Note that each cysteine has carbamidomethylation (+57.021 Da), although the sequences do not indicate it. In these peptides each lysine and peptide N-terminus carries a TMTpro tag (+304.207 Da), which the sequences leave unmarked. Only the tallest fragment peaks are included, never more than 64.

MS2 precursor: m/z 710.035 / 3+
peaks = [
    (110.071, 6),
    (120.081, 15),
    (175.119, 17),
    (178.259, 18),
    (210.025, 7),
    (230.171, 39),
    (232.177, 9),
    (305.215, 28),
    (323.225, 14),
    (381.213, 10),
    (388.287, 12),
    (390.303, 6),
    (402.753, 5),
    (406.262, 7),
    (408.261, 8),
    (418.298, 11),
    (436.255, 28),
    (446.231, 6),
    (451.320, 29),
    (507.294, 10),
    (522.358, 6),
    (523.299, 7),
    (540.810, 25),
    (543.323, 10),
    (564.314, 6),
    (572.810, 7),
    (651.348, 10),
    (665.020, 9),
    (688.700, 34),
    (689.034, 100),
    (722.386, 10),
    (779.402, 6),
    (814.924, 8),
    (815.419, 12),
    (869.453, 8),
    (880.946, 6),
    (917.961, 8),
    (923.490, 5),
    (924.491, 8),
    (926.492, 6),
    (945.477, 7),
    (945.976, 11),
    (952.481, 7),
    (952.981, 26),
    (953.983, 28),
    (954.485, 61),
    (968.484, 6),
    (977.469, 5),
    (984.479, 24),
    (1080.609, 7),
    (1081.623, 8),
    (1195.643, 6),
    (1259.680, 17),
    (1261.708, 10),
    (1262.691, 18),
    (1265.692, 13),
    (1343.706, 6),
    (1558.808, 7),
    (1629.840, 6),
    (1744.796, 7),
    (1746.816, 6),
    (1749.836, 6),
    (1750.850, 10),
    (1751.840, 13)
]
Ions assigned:
| m/z | ion |
|---|---|
| 175.119 | y1 +R |
| 572.810 | y6^2+ |
| 436.255 | b1 +M |
| 507.294 | b2 +A |
| 564.314 | b3 +G |
| 651.348 | b4 +S |
| 722.386 | b5 +A |
| 869.453 | b6 +F |
| 984.479 | b7 +D |
| 1080.609 | y6-64 |
| 540.810 | y6-64^2+ |
| 1195.643 | y7-64 |
| 968.484 | b12-18^2+ |
| 408.261 | a1 |
| 688.700 | prec-64^3+ |
| 120.081 | immonium F |
| 305.215 | whole tag |
Interpretation: MAGSAFDFENM[Oxidation]KR
Confidence: secure, 99%
PTMs: oxidation on M11; Elemental formula: C80[13C]14H148N20[15N]4O27S2; Monoisotopic mass: 2127.0738 Da; Bonds covered: 8 of 12; Protein: Rab GDP dissociation inhibitor alpha (Gdi1, P50396); Organism: Mus musculus

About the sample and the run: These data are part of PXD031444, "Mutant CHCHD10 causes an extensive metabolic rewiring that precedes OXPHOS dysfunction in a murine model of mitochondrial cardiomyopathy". organism=Mus musculus. Sample conditions: material: heart. Cleaved with trypsin. The instrument was Orbitrap Fusion Lumos, and the fragmentation method was HCD.